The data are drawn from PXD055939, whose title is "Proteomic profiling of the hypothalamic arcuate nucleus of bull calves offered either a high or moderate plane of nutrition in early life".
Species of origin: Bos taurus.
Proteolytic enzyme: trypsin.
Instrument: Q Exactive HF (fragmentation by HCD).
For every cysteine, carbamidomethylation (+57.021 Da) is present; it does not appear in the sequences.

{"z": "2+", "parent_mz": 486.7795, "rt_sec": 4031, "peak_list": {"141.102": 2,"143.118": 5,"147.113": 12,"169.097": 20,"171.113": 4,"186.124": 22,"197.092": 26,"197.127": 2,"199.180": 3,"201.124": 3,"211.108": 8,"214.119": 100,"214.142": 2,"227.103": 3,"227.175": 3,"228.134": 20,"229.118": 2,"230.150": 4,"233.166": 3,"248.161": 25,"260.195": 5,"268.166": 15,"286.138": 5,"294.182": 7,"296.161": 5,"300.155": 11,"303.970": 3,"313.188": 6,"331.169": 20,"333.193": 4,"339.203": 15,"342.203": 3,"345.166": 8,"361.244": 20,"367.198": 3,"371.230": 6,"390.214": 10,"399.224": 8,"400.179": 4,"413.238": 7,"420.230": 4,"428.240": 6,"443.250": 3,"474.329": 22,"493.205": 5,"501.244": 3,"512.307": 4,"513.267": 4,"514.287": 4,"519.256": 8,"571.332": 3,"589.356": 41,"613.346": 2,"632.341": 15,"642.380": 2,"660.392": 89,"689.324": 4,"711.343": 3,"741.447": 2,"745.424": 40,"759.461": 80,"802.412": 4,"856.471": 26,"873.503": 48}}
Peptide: VQILEGWK [confident]
Molecular formula: C46H73N11O12; Theoretical neutral mass: 971.5440 Da; From protein: NAD(P)H dehydrogenase [quinone] 1 (NQO1, A0AAA9TJ11); Position in protein: 237-244; Species: Bos taurus; Measured neutral mass: 971.544 Da; Stretches of unproven order: V1-Q2
Marked peaks:
147.11,y1
333.19,y2
390.21,y3
519.26,y4
632.34,y5
745.42,y6
228.13,b2
501.24,y4-H2O
428.24,y7-H2O^2+
211.11,b2-NH3
Probable second peptide in the scan: LIDGIVLTK, 2+, precursor 486.31. Ions: b2 227.18, y2 248.16, b3 342.20, y3 361.24, b4 399.22, b5 512.31